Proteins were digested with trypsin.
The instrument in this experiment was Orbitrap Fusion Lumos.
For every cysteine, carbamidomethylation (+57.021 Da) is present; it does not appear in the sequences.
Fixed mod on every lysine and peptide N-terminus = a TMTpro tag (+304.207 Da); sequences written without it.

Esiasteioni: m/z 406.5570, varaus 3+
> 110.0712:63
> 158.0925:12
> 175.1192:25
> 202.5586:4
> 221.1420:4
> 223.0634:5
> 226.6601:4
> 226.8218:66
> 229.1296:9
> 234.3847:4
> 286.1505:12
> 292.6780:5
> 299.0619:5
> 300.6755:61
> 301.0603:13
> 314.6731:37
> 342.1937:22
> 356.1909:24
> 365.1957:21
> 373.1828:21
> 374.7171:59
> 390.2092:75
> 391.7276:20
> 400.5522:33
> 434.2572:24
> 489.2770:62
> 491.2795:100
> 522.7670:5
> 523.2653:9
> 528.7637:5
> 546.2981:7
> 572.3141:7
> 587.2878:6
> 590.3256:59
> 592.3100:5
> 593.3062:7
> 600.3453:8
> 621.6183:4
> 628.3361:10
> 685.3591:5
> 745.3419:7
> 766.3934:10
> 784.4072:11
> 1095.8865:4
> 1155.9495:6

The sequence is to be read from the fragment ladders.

The uncharged mass of the precursor at m/z 406.5570 (3+) is 1216.649 Da.

The y ions, taken from the C-terminus, build up from water plus a proton (19.018):
y1 175.1192: +156.1014 = R
y? 390.2092: +215.0900 = perhaps N + T, or Q + S (order unknown)
y? 489.2770: +99.0678 = V
y? 590.3256: +101.0486 = T
y? 784.4072: +194.0816 = perhaps G + H (order unknown)
From: last y ion; to: whole peptide (MH+); difference: 433.25 = E with the terminal +304.21

Stepping through the b ions from the N-terminus, beginning from a proton (1.007):
b1 434.2572: +433.2499 = E with the terminal +304.21
b2 491.2795: +57.0223 = G
b3 628.3361: +137.0566 = H

Reading, N- to C-terminus: EGHTV(215.0900 Da)R (unresolved stretches are given as masses).

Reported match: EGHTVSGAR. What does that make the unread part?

215.0900 = SGA (calculated 215.091)
Whole peptide: calculated 1216.648 Da, measured 1216.649.

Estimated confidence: confident, 99%
Explained peaks: 110.0712 -> imm H | 158.0925 -> y1-NH3 | 175.1192 -> y1 | 229.1296 -> y2-NH3 | 286.1505 -> y3-NH3 | 314.6731 -> b3 2+ | 356.1909 -> b4-H2O 2+ | 365.1957 -> b4 2+ | 373.1828 -> y4-NH3 | 390.2092 -> y4 | 400.5522 -> parent-H2O 3+ | 434.2572 -> b1 | 489.2770 -> y5 | 491.2795 -> b2 | 572.3141 -> y6-H2O | 590.3256 -> y6 | 600.3453 -> a3 | 628.3361 -> b3 | 766.3934 -> y8-H2O | 784.4072 -> y8